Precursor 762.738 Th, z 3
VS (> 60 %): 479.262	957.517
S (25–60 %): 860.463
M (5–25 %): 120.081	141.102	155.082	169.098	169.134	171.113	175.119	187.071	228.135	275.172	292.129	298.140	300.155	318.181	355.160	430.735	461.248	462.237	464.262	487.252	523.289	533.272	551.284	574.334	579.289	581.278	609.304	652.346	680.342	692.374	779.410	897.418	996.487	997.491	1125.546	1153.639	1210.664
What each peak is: 120.081 is immonium F, 141.102 is int(PA-CO), 155.082 is int(GP), 169.098 is int(PA), 171.113 is b2, 175.119 is y1, 187.071 is int(EG), 292.129 is int(AGY), 298.140 is int(PAE), 300.155 is int(AID), 318.181 is b3, 355.160 is int(PAEG), 430.735 is y8^2, 464.262 is y4, 479.262 is y9^2, 551.284 is int(PAEGPV), 579.289 is y5, 609.304 is b6, 652.346 is a7, 680.342 is b7, 692.374 is y6, 779.410 is b8, 860.463 is y8, 957.517 is y9, 1153.639 is y11, 1210.664 is y12
Putative peptide: VAFAGYAVPAEGPVPPAIDFAAR, 99%
Mods: none
Theoretical neutral mass: 2285.1845 Da
Intensity explained: 78%
Neutral mass: 2285.192 Da

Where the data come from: Digestion of the proteins employed trypsin. The spectra were recorded on Q Exactive.